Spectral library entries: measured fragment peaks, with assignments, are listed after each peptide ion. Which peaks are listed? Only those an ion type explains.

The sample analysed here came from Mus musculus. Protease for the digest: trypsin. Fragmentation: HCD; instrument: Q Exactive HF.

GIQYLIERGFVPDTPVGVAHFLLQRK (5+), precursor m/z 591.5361
101.071	277	imm(Q)
102.055	42	imm(E)
110.072	147	imm(H)
120.081	259	imm(F)
129.102	80	y1-H2O
136.076	307	imm(Y)
143.118	999	a2
147.112	51	y1
169.133	197	VP-CO internal
171.113	323	b2
185.092	49	PD-CO internal
197.128	88	VP internal
213.087	352	PD internal
249.160	91	YL-CO internal
254.150	54	PVG internal
264.134	69	QY-CO internal
277.154	42	YL internal
281.160	46	b3-H2O
292.128	48	QY internal
296.124	62	PDT-H2O internal
299.172	179	b3
314.135	269	PDT internal
353.217	44	PVGV internal
424.255	41	PVGVA internal
431.274	49	y3
455.610	429	y12 3+
462.239	76	b4
471.287	112	y7 2+
506.805	83	y8 2+
544.355	98	y4
559.986	93	y15 3+
561.314	81	PVGVAH internal
575.327	99	b5
584.851	622	y10 2+
634.387	349	y11 2+
657.446	162	y5
674.401	67	y12-NH3 2+
682.912	732	y12 2+
688.396	52	b6
724.433	61	y13-H2O 2+
724.936	63	y13-H2O 2+ isotope
733.437	170	y13 2+
781.937	56	y14-H2O 2+
790.952	55	y14 2+
791.451	72	y14 2+ isotope
793.778	55	y21 3+
794.117	107	y21 3+ isotope
804.513	190	y6
830.479	81	y15-H2O 2+
830.974	116	y15-NH3 2+
839.478	237	y15 2+
880.489	54	y16-NH3 2+
941.570	124	y7
1012.605	133	y8
1030.569	50	b9
1168.702	74	y10
1177.642	107	b10
1248.707	72	a11
1276.707	189	b11
Certainty: 99%

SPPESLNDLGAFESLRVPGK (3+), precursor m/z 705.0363
102.056	80	imm(E)
120.081	628	imm(F)
129.102	238	y1-H2O
130.086	169	y1-NH3
147.113	299	y1
155.082	71	PG internal
157.097	999	a2
173.129	55	SL-CO internal
185.092	451	b2
199.108	73	PE-CO internal
201.124	87	SL internal
204.135	76	y2
227.103	89	PE internal
301.187	287	y3
314.135	57	PES internal
516.798	68	y9 2+
556.356	74	y5
643.675	59	y18 3+
644.011	95	y18 3+ isotope
656.285	123	PESLND internal
676.023	248	y19 3+
751.907	63	y14 2+
851.960	150	y16 2+
885.522	162	y8
916.479	121	y17 2+
956.007	63	y18-H2O 2+
956.497	82	y18-NH3 2+
965.010	712	y18 2+
1032.586	199	y9
1103.623	97	y10
1160.640	258	y11
1273.723	76	y12
Certainty: 99%

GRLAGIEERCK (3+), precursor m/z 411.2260
102.055	274	imm(E)
129.102	552	y1-H2O
130.086	283	y1-NH3
147.113	410	y1
197.104	53	b2-NH3
268.138	81	y4 2+
323.652	101	y5-H2O 2+
327.214	42	b3
332.660	40	y5 2+
406.225	54	y3
427.277	98	a5
455.273	999	b5
535.265	319	y4
540.363	148	a6
568.348	154	b6
646.297	195	y5-H2O
664.309	631	y5
697.403	88	b7
Certainty: 99%